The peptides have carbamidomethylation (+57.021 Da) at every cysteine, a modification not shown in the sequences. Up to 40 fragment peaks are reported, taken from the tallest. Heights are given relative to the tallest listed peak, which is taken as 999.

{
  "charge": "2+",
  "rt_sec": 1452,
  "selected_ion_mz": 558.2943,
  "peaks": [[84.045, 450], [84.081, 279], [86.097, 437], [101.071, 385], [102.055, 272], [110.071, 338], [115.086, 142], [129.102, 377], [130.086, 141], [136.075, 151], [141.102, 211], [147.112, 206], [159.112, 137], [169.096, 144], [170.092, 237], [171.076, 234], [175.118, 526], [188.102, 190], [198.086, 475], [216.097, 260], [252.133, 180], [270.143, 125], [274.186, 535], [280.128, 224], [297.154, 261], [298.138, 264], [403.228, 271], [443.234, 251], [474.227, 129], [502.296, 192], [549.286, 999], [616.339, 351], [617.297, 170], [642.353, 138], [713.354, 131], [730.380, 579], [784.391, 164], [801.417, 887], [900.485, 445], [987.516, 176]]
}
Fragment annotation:
mz,ion
175.118,y1 +R
274.186,y2 +V
403.228,y3 +E
502.296,y4 +V
616.339,y5 +N
730.380,y6 +N
801.417,y7 +A
900.485,y8 +V
987.516,y9 +S
216.097,b2 +QS
713.354,b7
784.391,y7-NH3
198.086,b2-H2O
297.154,b3-H2O
298.138,b3-NH3
101.071,a1
188.102,a2
549.286,precursor-H2O++
84.045,immonium E-H2O
102.055,immonium E
Candidates, best first:
1. QSVANNVEVR: 99%
Mods: none | Chemical formula: C45H78N16O17 | Monoisotopic mass: 1114.5731 Da | Mass error: +0.9 ppm | Explained intensity: 65% | Bond coverage: 9 of 9 | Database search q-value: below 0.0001 | Residues the ladder does not order: none

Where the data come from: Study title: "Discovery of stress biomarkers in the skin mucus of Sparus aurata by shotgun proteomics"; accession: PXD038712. Origin (species): Sparus aurata. Sample details: material: skin mucus; treatment: hypoxia. Cleavage enzyme: trypsin. Source instrument: Q Exactive.